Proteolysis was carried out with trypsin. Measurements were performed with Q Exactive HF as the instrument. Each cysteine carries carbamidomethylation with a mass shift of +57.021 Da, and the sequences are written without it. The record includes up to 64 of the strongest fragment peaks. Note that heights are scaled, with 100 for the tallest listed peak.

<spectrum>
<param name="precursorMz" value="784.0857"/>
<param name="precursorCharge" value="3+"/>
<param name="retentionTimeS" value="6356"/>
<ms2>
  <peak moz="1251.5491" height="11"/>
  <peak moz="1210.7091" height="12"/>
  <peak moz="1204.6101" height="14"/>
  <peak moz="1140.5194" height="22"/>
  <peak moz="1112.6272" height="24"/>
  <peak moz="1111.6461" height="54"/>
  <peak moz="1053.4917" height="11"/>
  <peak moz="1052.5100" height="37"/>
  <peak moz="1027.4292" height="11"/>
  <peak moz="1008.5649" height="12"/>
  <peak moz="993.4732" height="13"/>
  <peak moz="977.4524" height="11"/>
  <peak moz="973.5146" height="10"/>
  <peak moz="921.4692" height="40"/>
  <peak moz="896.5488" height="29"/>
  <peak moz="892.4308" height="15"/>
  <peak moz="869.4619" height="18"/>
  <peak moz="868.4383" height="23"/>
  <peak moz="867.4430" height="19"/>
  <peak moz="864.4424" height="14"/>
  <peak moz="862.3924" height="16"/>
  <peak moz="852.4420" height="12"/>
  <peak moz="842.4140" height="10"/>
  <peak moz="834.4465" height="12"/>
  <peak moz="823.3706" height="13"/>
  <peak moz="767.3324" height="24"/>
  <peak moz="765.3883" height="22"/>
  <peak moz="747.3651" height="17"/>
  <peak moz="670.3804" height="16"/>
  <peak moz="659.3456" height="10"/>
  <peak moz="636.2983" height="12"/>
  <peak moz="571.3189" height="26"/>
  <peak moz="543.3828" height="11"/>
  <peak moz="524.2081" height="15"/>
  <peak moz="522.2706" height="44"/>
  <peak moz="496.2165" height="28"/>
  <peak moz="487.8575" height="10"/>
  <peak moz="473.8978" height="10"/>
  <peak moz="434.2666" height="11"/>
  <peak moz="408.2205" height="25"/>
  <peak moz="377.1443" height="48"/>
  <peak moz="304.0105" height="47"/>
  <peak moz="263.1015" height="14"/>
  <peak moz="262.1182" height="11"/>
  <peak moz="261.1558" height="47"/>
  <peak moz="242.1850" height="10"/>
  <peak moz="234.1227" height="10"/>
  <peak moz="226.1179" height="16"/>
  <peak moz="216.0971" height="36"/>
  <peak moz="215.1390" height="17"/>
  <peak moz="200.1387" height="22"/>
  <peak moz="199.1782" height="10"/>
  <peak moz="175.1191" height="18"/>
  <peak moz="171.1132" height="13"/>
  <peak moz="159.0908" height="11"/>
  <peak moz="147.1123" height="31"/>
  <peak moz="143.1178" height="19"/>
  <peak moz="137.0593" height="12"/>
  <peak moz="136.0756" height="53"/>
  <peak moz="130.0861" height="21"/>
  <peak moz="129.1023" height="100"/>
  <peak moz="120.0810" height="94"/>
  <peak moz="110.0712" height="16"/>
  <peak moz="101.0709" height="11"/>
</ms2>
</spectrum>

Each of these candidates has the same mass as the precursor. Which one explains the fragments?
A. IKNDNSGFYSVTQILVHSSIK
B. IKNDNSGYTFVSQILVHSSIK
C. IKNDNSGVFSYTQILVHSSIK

Best fit: B

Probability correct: 99%
Matched peaks: 101.0709 = immonium Q, 110.0712 = immonium H, 120.0810 = immonium F, 129.1023 = y1-H2O, 130.0861 = y1-NH3, 136.0756 = immonium Y, 147.1123 = y1, 242.1850 = b2, 434.2666 = y4, 571.3189 = y5, 670.3804 = y6, 892.4308 = b8, 896.5488 = y8, 993.4732 = b9, 1111.6461 = y10, 1140.5194 = b10, 1210.7091 = y11